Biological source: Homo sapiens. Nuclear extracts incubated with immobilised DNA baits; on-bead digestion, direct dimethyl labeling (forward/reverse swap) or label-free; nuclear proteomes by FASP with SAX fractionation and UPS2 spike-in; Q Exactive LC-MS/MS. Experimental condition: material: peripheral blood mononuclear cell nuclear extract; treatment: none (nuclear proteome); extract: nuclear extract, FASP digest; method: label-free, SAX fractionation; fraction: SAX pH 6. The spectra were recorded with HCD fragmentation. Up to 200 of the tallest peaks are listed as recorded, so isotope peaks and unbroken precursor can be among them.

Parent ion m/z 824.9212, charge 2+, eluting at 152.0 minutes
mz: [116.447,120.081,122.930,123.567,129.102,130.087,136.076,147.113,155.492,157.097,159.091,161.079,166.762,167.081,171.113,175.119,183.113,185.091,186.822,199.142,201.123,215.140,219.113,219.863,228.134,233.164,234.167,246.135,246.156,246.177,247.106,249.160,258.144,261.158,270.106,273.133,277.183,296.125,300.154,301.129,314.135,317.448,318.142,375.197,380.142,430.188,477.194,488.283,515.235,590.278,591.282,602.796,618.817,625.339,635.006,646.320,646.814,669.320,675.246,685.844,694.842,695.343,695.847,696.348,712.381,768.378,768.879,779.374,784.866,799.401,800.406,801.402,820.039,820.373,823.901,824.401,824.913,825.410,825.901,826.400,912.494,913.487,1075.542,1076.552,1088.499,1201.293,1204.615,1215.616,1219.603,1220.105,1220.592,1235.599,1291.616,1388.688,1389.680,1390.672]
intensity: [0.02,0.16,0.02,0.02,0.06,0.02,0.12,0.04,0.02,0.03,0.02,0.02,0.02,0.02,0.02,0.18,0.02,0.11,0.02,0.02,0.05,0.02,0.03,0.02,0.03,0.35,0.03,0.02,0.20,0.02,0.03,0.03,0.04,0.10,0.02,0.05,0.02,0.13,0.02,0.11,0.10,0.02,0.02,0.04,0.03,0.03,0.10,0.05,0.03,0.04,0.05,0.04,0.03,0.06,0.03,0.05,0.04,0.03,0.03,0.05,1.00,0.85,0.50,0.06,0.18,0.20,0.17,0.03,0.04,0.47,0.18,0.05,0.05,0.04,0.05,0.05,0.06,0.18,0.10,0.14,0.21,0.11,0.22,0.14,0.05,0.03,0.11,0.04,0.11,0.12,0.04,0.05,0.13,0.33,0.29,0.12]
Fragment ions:
* 175.12 = y1 +R
* 246.16 = y2 +A
* 375.20 = y3 +E
* 488.28 = y4 +L
* 625.34 = y5 +H
* 712.38 = y6 +S
* 799.40 = y7 +S
* 912.49 = y8 +L
* 1075.54 = y9 +Y
* 1204.62 = y10 +E
* 602.80 = y10(2+)
* 1291.62 = y11 +S
* 646.32 = y11(2+)
* 1388.69 = y12 +P
* 694.84 = y12(2+)
* 768.38 = y13(2+) +F
* 261.16 = b2 +IF
* 685.84 = y12-H2O(2+)
* 233.16 = a2
* 157.10 = int. PS-CO
* 167.08 = int. PS-H2O
* 183.11 = int. LS-H2O
* 185.09 = int. PS
* 201.12 = int. LS
* 296.13 = int. PSE-H2O
* 314.14 = int. PSE
* 380.14 = int. SEY
* 477.19 = int. PSEY
* 590.28 = int. PSEYL
* 120.08 = imm(F)
* 136.08 = imm(Y)
* 234.17 = a2 M+1
* 695.34 = y12(2+) M+1
* 695.85 = y12(2+) M+2
* 696.35 = y12(2+) M+3
* 768.88 = y13(2+) M+1
* 800.41 = y7 M+1
* 1076.55 = y9 M+1
* 1389.68 = y12 M+1
* 1390.67 = y12 M+2
Leading candidate: IFPSEYLSSHLEAR (prob. 0.99)
Mods: none
Formula: C75H113N19O23
Monoisotopic mass: 1647.8257 Da
Precursor mass error: +1.3 ppm
Bonds covered: 13 of 13
Protein match: Nck-associated protein 1-like (NCKAP1L, P55160)
Location: 703-716
Organism: Homo sapiens
Observed mass: 1647.828 Da
Order not fixed by the main ion series: none